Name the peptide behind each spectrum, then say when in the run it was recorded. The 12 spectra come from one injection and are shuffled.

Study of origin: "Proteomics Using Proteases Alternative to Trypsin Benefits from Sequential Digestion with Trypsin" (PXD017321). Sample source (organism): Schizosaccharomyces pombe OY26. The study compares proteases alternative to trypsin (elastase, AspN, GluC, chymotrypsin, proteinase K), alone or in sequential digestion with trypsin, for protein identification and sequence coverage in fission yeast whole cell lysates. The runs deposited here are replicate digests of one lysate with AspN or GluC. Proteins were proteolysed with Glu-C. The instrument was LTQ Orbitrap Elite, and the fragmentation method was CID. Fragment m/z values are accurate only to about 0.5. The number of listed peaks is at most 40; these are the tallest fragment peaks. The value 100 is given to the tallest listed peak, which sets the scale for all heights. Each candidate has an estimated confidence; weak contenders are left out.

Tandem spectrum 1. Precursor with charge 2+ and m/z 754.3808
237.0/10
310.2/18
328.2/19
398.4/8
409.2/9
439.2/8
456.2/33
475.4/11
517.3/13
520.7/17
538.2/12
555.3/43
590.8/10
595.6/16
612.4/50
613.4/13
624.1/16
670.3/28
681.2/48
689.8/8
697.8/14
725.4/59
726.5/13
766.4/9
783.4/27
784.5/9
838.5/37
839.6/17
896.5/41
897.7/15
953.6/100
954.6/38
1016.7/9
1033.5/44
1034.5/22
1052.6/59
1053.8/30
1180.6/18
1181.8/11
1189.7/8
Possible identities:
* [Acetyl]-ATLFHLIDVHGNE [0.99]
Peaks accounted for: y4 at 456.2; y5 at 555.3; y6 at 670.3; y7 at 783.4; y8 at 896.5; y9 at 1033.5; y9 2+ at 517.3; y10 at 1180.6; y10 2+ at 590.8; y12 2+ at 697.8; b3 at 328.2; b4 at 475.4; b5 at 612.4; b6 at 725.4; b7 at 838.5; b8 at 953.6; b9 at 1052.6; b10 at 1189.7; b10 2+ at 595.6; b11 2+ at 624.1; b12 2+ at 681.2; y4-NH3 at 439.2; y5-NH3 at 538.2; y7-NH3 at 766.4; b3-H2O at 310.2; b5 13C at 613.4; b6 13C at 726.5; y7 13C at 784.5; b7 13C at 839.6; y8 13C at 897.7; b8 13C at 954.6; y9 13C at 1034.5; b9 13C at 1053.8; y10 13C at 1181.8
RT (min): 115.9

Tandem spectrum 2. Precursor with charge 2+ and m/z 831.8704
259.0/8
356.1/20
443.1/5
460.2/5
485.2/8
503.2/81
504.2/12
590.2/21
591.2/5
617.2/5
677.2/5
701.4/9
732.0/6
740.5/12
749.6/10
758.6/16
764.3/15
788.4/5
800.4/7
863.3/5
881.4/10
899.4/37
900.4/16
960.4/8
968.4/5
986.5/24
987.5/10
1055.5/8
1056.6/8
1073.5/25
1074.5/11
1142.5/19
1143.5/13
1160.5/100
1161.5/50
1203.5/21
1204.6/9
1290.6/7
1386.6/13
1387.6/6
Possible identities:
* SLGDSPDKVSSSPEEE [0.99]
Peaks accounted for: y4 at 503.2; y5 at 590.2; y6 at 677.2; y7 at 764.3; y8 at 863.3; y11 at 1203.5; y12 at 1290.6; y14 2+ at 732.0; y15 2+ at 788.4; b5 at 460.2; b8 at 800.4; b9 at 899.4; b10 at 986.5; b11 at 1073.5; b12 at 1160.5; b14 at 1386.6; b15 2+ at 758.6; y2-H2O at 259.0; y4-H2O at 485.2; b5-NH3 at 443.1; b9-H2O at 881.4; b10-H2O at 968.4; b11-H2O at 1055.5; b11-NH3 at 1056.6; b12-H2O at 1142.5; y4 13C at 504.2; y5 13C at 591.2; b9 13C at 900.4; b10 13C at 987.5; b11 13C at 1074.5; b12 13C at 1161.5; y11 13C at 1204.6
RT (min): 57.0

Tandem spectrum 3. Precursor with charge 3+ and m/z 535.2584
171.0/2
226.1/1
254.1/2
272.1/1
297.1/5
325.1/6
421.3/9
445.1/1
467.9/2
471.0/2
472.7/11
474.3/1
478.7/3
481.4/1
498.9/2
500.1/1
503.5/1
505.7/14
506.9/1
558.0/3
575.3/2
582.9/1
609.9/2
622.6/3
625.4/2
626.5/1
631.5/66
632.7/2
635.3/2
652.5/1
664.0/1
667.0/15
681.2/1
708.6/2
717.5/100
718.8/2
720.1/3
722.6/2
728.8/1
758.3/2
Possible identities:
* AVTAPTETAHDFSKE [0.99]
Peaks accounted for: y11 2+ at 631.5; y11 3+ at 421.3; y12 2+ at 667.0; y13 2+ at 717.5; y13 3+ at 478.7; b2 at 171.0; y13-H2O 3+ at 472.7; y14-H2O 3+ at 505.7; b4-H2O at 325.1; b14-H2O 2+ at 720.1
RT (min): 55.0

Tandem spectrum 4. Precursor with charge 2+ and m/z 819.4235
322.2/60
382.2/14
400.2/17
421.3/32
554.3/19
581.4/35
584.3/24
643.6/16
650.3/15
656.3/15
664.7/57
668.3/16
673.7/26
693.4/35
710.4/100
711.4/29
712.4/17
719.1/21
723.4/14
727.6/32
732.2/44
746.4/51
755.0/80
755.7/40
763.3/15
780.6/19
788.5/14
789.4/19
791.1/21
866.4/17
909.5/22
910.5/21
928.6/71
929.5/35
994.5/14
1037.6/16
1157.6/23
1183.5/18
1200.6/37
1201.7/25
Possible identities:
* IAHVYKTDRSRYE [0.99]
Peaks accounted for: y4 at 554.3; y5 at 710.4; y11 2+ at 727.6; b3 at 322.2; b4 at 421.3; b5 at 584.3; b6 at 712.4; b8 at 928.6; y7-NH3 at 909.5; y8-NH3 at 1037.6; y5 13C at 711.4; b8 13C at 929.5
RT (min): 36.0

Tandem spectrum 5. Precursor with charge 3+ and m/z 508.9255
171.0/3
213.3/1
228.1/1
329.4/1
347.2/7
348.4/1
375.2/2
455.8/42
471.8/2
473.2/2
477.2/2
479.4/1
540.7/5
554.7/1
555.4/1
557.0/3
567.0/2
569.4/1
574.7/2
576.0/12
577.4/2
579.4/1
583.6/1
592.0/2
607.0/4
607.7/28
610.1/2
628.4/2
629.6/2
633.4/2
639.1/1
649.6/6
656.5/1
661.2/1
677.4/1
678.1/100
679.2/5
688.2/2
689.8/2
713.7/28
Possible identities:
* VAGFAPYERRVME [0.99]
Peaks accounted for: y9 2+ at 576.0; y10 2+ at 649.6; y11 2+ at 678.1; y12 2+ at 713.7; b2 at 171.0; a4 at 347.2
RT (min): 68.6

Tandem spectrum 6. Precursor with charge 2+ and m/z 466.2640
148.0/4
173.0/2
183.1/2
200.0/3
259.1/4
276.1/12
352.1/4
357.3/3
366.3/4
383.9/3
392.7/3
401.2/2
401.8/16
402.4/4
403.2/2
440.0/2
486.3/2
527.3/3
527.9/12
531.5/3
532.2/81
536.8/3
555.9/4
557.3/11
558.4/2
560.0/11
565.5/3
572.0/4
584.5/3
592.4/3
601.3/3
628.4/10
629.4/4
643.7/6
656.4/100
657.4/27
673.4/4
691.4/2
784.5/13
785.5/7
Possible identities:
* SLREAVKE [0.99]
Peaks accounted for: y1 at 148.0; y2 at 276.1; y6 2+ at 366.3; b4 at 486.3; b5 at 557.3; b6 at 656.4; b7 at 784.5; y2-NH3 at 259.1; b2-H2O at 183.1; a6 at 628.4; b6 13C at 657.4; b7 13C at 785.5
RT (min): 35.7

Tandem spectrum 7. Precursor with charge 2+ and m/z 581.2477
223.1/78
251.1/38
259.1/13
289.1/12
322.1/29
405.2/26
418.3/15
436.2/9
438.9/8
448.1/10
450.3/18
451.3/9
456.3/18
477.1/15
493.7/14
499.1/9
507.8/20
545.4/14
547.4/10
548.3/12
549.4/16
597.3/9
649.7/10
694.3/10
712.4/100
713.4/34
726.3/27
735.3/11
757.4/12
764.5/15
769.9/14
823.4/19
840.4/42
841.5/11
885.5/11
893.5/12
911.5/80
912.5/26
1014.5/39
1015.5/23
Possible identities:
* SYAQFC[Carbamidomethyl]KEE [0.99]
Peaks accounted for: y3 at 405.2; y5 at 712.4; y6 at 840.4; y7 at 911.5; y7 2+ at 456.3; b2 at 251.1; b3 at 322.1; b4 at 450.3; b5 at 597.3; b6 at 757.4; b7 at 885.5; b8 at 1014.5; b8 2+ at 507.8; y4-NH3 at 548.3; y5-H2O at 694.3; y6-NH3 at 823.4; y7-H2O at 893.5; a2 at 223.1; y5 13C at 713.4; y6 13C at 841.5; y7 13C at 912.5; b8 13C at 1015.5
RT (min): 52.5

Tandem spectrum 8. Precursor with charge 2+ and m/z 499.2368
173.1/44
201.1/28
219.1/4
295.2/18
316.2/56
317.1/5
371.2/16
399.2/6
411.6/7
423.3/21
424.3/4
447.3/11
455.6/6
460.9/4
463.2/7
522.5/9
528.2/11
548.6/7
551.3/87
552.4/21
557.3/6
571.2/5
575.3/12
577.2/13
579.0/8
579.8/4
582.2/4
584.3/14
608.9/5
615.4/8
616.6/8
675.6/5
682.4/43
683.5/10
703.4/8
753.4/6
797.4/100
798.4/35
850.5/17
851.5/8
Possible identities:
* SLDMGAKFE [0.99]
Peaks accounted for: y2 at 295.2; y3 at 423.3; y5 at 551.3; y6 at 682.4; y7 at 797.4; y7 2+ at 399.2; b2 at 201.1; b3 at 316.2; b4 at 447.3; b6 at 575.3; b7 at 703.4; b8 at 850.5; b6-H2O at 557.3; a2 at 173.1; y3 13C at 424.3; y5 13C at 552.4; y6 13C at 683.5; y7 13C at 798.4; b8 13C at 851.5
RT (min): 71.3

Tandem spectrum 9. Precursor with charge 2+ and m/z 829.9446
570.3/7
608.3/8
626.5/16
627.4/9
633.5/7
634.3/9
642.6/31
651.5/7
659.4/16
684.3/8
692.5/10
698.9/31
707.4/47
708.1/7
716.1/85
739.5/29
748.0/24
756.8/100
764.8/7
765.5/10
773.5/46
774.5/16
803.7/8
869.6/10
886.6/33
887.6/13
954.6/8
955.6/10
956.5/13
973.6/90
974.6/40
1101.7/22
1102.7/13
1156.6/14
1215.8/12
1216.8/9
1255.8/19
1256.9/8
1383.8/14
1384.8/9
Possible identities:
* LDNTNKSINRVQKE [0.99]
Peaks accounted for: y5 at 659.4; y7 at 886.6; y8 at 973.6; y9 at 1101.7; y10 at 1215.8; y10 2+ at 608.3; y12 2+ at 716.1; b10 at 1156.6; b11 at 1255.8; b12 at 1383.8; b12 2+ at 692.5; b13 2+ at 756.8; y8-H2O at 955.6; y8-NH3 at 956.5; y6 or b7 at 773.5; y7-NH3 or b8-NH3 at 869.6; y7 13C at 887.6; y8 13C at 974.6; y9 13C at 1102.7; y10 13C at 1216.8; b11 13C at 1256.9; b12 13C at 1384.8
RT (min): 35.6

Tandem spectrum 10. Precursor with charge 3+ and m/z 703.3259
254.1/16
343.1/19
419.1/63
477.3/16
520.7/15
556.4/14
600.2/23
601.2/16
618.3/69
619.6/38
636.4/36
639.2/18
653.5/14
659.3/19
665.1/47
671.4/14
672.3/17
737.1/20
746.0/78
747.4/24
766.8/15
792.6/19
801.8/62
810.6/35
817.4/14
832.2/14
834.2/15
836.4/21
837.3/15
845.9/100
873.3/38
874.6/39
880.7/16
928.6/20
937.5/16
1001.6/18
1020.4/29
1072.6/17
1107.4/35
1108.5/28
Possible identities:
* DSSAKEPSAKSGEEKSAPSSE [0.99]
Peaks accounted for: y4 at 419.1; y8 at 834.2; y10 at 1020.4; y11 at 1107.4; y15 2+ at 746.0; y16 2+ at 810.6; y17 2+ at 874.6; y20 3+ at 665.1; b9 at 873.3; b10 at 1001.6; b15 2+ at 766.8; b17 2+ at 845.9; b19 2+ at 937.5; y8-NH3 at 817.4; b4-H2O at 343.1; b6-H2O at 600.2; b17-H2O 2+ at 836.4; b19-H2O 2+ at 928.6; b6 or y12 2+ at 618.3; y11 13C at 1108.5
RT (min): 33.7

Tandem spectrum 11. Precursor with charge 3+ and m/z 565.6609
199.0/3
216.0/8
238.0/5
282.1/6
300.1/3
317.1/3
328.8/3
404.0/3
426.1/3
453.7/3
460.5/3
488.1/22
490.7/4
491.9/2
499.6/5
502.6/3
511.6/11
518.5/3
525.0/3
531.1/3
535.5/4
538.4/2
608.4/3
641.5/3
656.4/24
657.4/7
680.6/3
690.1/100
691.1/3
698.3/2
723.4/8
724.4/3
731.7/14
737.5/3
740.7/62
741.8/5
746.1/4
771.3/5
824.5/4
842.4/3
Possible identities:
* SQTPLVKVADPKILGE [0.99]
Peaks accounted for: y6 at 656.4; y7 at 771.3; y8 at 842.4; y12 2+ at 641.5; y13 2+ at 690.1; y14 2+ at 740.7; b2 at 216.0; b3 at 317.1; y14-H2O 2+ at 731.7; y14-H2O 3+ at 488.1; b2-NH3 at 199.0; b10-H2O 2+ or b10-NH3 2+ at 511.6; y6 13C at 657.4
RT (min): 81.7

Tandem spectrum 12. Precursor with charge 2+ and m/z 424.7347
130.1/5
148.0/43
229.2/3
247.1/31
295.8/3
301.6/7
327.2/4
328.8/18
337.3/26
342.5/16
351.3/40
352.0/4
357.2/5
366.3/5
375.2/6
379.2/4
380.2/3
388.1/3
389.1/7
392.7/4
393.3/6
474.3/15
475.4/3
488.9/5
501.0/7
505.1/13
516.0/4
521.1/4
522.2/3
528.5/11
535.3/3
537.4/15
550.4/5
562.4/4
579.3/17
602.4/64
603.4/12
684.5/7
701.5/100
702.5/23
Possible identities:
* GRLFQVE [0.99]
Peaks accounted for: y1 at 148.0; y2 at 247.1; y3 at 375.2; b3 at 327.2; b4 at 474.3; b5 at 602.4; b6 at 701.5; b6 2+ at 351.3; y1-H2O at 130.1; y2-H2O at 229.2; y3-H2O at 357.2; b6-NH3 at 684.5; b4 13C at 475.4; b5 13C at 603.4; b6 13C at 702.5
RT (min): 65.5